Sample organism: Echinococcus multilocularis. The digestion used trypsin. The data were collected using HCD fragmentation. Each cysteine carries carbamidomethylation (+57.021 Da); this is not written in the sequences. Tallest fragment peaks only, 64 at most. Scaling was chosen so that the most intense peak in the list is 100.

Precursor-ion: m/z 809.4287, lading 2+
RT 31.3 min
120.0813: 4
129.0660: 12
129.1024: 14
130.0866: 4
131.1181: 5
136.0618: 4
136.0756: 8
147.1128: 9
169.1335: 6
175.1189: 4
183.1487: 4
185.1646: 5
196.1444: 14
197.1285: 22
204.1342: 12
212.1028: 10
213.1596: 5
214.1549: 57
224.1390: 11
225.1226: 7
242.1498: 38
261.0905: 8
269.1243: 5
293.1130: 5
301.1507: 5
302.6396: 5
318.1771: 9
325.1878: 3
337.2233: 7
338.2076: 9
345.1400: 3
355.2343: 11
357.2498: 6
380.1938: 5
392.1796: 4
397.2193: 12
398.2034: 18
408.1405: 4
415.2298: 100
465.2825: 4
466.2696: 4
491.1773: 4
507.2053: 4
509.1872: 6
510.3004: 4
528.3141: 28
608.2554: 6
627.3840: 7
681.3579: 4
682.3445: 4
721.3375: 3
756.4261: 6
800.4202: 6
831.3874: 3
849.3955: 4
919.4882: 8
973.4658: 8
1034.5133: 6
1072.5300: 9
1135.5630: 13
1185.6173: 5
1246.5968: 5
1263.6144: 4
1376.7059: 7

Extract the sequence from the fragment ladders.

Converting the precursor at m/z 809.4287 (2+) to neutral mass gives 1616.843 Da.

y ladder (C-terminus first), start = water + proton (19.018):
y1 147.1128: +128.0950 = K
y2 204.1342: +57.0214 = G
y3 318.1771: +114.0429 = N
y4 415.2298: +97.0527 = P
y5 528.3141: +113.0843 = L/I
y6 627.3840: +99.0699 = V
y7 756.4261: +129.0421 = E
y8 919.4882: +163.0621 = Y
y9 1034.5133: +115.0251 = D
y10 1135.5630: +101.0497 = T
y11 1263.6144: +128.0514 = Q
y12 1376.7059: +113.0915 = L/I
End of the y ladder to MH+: 241.14 = maybe L/I + Q; order not shown

The b series goes from the N-terminus, and its starting value is a proton (1.007):
b2 242.1498: +241.1425 = maybe L/I + Q; order not shown
b3 355.2343: +113.0845 = L/I

These steps get as far as {241.1425}LQTDYEVLPNGK, leaving the gaps open. Read L as L or I.

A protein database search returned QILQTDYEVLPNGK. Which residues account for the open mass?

QI accounts for the 241.1425 gap (calc. 241.143).
Calculated mass 1616.841 Da; observed 1616.843 Da.

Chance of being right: 99%
Interpreted peaks:
147.1128  y1
204.1342  y2
318.1771  y3
415.2298  y4
528.3141  y5
627.3840  y6
756.4261  y7
919.4882  y8
1034.5133  y9
1135.5630  y10
1263.6144  y11
1376.7059  y12
242.1498  b2
355.2343  b3
129.1024  y1-H2O
130.0866  y1-NH3
301.1507  y3-NH3
397.2193  y4-H2O
398.2034  y4-NH3
1246.5968  y11-NH3
224.1390  b2-H2O
225.1226  b2-NH3
337.2233  b3-H2O
338.2076  b3-NH3
465.2825  b4-H2O
466.2696  b4-NH3
681.3579  b6-H2O
682.3445  b6-NH3
973.4658  b8-H2O
1072.5300  b9-H2O
1185.6173  b10-H2O
214.1549  a2
800.4202  p-H2O 2+
185.1646  internal VL-CO
212.1028  internal PN
213.1596  internal VL
269.1243  internal PNG
293.1130  internal YE
325.1878  internal LPN
345.1400  internal QTD
392.1796  internal YEV
408.1405  internal DYE
507.2053  internal DYEV
509.1872  internal TDYE
136.0756  immonium Y